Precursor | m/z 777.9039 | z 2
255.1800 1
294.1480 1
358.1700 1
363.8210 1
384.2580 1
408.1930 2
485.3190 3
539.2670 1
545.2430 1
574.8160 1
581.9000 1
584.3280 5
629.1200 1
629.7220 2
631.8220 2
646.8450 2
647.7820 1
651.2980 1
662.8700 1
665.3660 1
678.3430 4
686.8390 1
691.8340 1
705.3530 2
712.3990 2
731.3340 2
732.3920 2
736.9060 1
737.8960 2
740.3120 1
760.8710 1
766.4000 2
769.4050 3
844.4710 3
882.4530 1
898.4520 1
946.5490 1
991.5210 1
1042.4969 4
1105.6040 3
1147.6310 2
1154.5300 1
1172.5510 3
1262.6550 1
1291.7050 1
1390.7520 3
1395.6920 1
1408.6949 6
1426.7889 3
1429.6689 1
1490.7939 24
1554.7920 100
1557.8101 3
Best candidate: KAALEAQNALHNM(+15.99)K
Est. probability: 90%
Chemical formula: C65H111N21O21S
Calculated mass: 1553.7984 Da
Precursor mass error: -3.3 ppm
Intensity explained: 13%
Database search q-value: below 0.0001
Species: Homo sapiens
Residues the ladder does not order: K1-A2, A3-L4, A6-Q7, N8-L10
Marked peaks: 294.1480 y2; 384.2580 b4; 408.1930 y3; 545.2430 y4; 678.3430 y12 2+; 705.3530 y13-NH3 2+; 712.3990 b7; 769.4050 precursor-NH3 2+; 1042.4969 y9; 1147.6310 b11; 1154.5300 y10-NH3; 1408.6949 b13

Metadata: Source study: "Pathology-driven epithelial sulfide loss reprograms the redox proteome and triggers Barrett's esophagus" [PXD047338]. Sampled organism(s): Homo sapiens. Experimental condition: material: esophageal biopsy. Cleavage enzyme: trypsin. Instrument of acquisition: timsTOF Pro 2.